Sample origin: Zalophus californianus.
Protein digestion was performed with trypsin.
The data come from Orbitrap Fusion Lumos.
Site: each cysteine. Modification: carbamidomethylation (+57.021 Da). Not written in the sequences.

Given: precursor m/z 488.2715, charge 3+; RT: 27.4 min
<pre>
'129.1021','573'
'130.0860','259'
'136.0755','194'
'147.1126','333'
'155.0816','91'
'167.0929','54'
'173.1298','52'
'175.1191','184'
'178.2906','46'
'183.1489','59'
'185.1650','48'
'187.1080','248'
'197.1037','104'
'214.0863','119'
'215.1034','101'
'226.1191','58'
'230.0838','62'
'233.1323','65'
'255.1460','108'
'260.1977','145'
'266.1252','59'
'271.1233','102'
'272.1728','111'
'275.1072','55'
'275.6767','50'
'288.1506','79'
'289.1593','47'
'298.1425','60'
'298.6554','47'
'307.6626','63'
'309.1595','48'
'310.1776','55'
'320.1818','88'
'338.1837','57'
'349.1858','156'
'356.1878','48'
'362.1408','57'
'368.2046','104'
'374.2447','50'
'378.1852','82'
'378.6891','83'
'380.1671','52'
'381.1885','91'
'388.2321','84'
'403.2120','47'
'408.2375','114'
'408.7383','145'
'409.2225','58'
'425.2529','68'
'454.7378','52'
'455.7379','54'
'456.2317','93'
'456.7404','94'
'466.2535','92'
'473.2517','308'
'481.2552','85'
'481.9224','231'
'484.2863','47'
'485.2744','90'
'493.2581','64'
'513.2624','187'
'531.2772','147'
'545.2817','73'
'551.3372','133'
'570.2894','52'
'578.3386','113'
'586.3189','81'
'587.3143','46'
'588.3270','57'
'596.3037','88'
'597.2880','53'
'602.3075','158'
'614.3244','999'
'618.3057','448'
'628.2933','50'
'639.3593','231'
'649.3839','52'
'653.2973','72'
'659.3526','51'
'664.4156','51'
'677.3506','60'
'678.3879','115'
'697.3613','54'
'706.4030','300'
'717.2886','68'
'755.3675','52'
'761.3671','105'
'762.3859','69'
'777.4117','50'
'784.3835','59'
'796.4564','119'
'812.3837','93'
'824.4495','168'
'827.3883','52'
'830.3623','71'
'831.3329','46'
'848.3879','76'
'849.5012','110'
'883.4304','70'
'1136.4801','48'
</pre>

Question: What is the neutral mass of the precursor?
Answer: 1461.793 Da, which is the difference m/z − 1.00728 multiplied by 3.

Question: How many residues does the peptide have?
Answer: 12 residues in total.

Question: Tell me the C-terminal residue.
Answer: Lysine, K.

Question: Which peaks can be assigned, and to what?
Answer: y1-H2O 129.1021, y1-NH3 130.0860, y1 147.1126, y2 260.1977, b2-NH3 271.1233, b2 288.1506, b5-H2O++ 298.6554, b5++ 307.6626, y5++ 320.1818, b6++ 356.1878, y6-NH3++ 368.2046, y3 374.2447, int(HQN) 380.1671, y7++ 425.2529, b8++ 481.2552, y4-H2O 484.2863, y4-NH3 485.2744, b4 513.2624, b9++ 545.2817, y10++ 588.3270, b5-H2O 596.3037, b5-NH3 597.2880, b10++ 602.3075, y5 639.3593, a7 796.4564, b7 824.4495, y7 849.5012

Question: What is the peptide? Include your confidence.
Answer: MRPQTPIHQNLK [99%]
Likely co-fragmented peptide: DVM[Oxidation]PEVNR/2 at m/z 488.23, with y1 175.1191, b2 215.1034, b3 362.1408, y3 388.2321, y5 614.3244, y6 761.3671